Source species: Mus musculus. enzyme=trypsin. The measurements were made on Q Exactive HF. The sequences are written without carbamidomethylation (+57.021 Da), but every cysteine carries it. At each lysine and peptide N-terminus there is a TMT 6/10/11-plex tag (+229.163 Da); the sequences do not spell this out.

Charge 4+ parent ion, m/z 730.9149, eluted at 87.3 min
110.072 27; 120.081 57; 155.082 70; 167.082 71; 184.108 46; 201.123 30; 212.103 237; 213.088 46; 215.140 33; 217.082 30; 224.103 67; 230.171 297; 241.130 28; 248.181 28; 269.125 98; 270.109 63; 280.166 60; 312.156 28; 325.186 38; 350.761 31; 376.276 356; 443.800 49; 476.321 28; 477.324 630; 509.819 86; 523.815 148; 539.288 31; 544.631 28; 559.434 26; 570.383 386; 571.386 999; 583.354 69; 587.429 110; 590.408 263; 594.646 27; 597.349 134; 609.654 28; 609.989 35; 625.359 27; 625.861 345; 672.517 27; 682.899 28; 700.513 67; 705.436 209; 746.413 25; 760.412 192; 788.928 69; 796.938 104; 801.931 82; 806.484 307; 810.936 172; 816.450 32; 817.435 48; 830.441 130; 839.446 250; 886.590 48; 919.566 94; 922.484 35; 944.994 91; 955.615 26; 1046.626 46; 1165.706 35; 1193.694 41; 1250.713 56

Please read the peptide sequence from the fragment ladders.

The precursor at m/z 730.9149, charge 4+, has a neutral mass of 2919.630 Da.

Beginning at water plus a proton (19.018), read the y ions from the C-terminus:
y1 376.276: +357.258 = K(+229.16)
y2 477.324: +101.048 = T
y3 590.408: +113.084 = L/I
y4 705.436: +115.028 = D
y5 806.484: +101.048 = T
y6 919.566: +113.082 = L/I
Intact peptide (MH+) less the final y ion: 2001.07 = a gap, left open

For the b series, read from the N-terminus and start from a proton (1.007):
b1 587.429: +586.422 = K(+229.16) with the terminal +229.16
b2 700.513: +113.084 = L/I
b3 886.590: +186.077 = W
b4 1046.626: +160.036 = C(+57.02)
b5 1193.694: +147.068 = F
b6 1250.713: +57.019 = G

b 1250.713 plus y 919.566 differs from the neutral mass plus two protons by 751.37 = a gap, left open

The steps fix KLWCFG{751.37}LTDLTK, where a mass stands for residues that they leave open. I and L are not distinguished.

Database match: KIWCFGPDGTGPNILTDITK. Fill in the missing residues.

PDGTGPNI accounts for the 751.37 gap (calc. 751.350).
Its calculated mass is 2919.614 Da, and the precursor gives 2919.630.

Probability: 0.99
Annotation: immonium F = 120.081, int(GP) = 155.082, int(PN-CO) = 184.108, int(PN) = 212.103, int(PD) = 213.088, int(LT) = 215.140, int(TD) = 217.082, intact tag = 230.171, int(GPN) = 269.125, int(GPD) = 270.109, int(PNI) = 325.186, b2(2+) = 350.761, y1 = 376.276, b3(2+) = 443.800, y2 = 477.324, b4(2+) = 523.815, a1 = 559.434, b1 = 587.429, y3 = 590.408, b5(2+) = 597.349, b6(2+) = 625.861, a2 = 672.517, b2 = 700.513, y4 = 705.436, b9(2+) = 760.412, b10-H2O(2+) = 801.931, y5 = 806.484, b10(2+) = 810.936, b11-H2O(2+) = 830.441, b11(2+) = 839.446, b3 = 886.590, y6 = 919.566, b13(2+) = 944.994, b4 = 1046.626, b5 = 1193.694, b6 = 1250.713